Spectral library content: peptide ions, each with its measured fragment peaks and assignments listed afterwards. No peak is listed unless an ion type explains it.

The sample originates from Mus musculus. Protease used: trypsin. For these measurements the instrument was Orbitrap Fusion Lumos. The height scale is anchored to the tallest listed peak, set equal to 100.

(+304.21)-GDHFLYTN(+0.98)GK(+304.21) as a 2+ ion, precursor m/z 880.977
[
	110.071 | 12 imm(H)
	136.075 | 7 imm(Y)
	257.139 | 7 internal HF-CO
	285.134 | 11 internal HF
	305.214 | 31 tag ion
	362.235 | 21 b1
	398.217 | 8 internal HFL
	400.161 | 7 internal DHF
	451.319 | 20 y1
	477.262 | 81 b2
	508.340 | 100 y2
	586.325 | 32 a3
	614.320 | 83 b3
	623.367 | 32 y3
	724.415 | 24 y4
	733.394 | 51 a4
	761.388 | 73 b4
	846.477 | 17 a5
	874.472 | 47 b5
	887.477 | 16 y5
	1000.561 | 9 y6
	1009.539 | 13 a6
	1037.535 | 20 b6
	1120.570 | 11 b7-H2O
	1253.607 | 24 b8
]
Match confidence: 99%

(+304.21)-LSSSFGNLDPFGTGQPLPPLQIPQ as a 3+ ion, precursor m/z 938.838
[
	120.080 | 23 imm(F)
	147.076 | 32 y1
	183.149 | 12 internal PL-CO
	211.144 | 12 internal PL
	227.102 | 12 y2-NH3
	244.129 | 100 y2
	302.150 | 7 internal PFG
	305.214 | 16 tag ion
	308.197 | 15 internal PLP
	339.202 | 19 y3-H2O
	390.303 | 8 a1
	418.298 | 29 b1
	436.255 | 91 internal QPLP
	505.330 | 12 b2
	549.339 | 39 internal PPLQI
	588.277 | 9 internal PFGTGQ
	592.362 | 10 b3
	646.393 | 7 internal PLPPLQ
	661.383 | 11 b4-H2O
	679.393 | 21 b4
	792.461 | 20 y7
	798.467 | 6 a5
	826.463 | 10 b5
	883.483 | 15 b6
	969.531 | 6 a7
	997.525 | 32 b7
	1110.610 | 20 b8
	1207.616 | 11 b9-H2O
	1225.637 | 75 b9
]
Match confidence: 99%

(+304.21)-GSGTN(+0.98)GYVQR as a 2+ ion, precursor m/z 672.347
[
	136.075 | 14 imm(Y)
	158.092 | 6 y1-NH3
	175.119 | 30 y1
	286.151 | 10 y2-NH3
	303.177 | 4 y2
	305.214 | 4 tag ion
	385.219 | 4 y3-NH3
	449.268 | 4 b2
	622.330 | 100 y5
	722.363 | 10 b5
	779.384 | 18 b6
	914.452 | 10 a7
	942.447 | 11 b7
	982.456 | 4 y9
	1041.513 | 5 b8
]
Match confidence: 99%

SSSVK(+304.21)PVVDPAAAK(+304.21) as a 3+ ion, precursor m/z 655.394
[
	244.092 | 29 b3-H2O
	284.124 | 14 internal DPA
	305.214 | 99 tag ion
	381.246 | 14 y5^2+
	411.223 | 29 internal PVVD
	451.319 | 100 y1
	522.356 | 67 y2
	593.393 | 62 y3
	619.409 | 27 internal SVK(+304.21)
	664.430 | 36 y4
	761.482 | 88 y5
	765.478 | 17 a5
	793.472 | 62 b5
	876.509 | 17 y6
]
Match confidence: 99%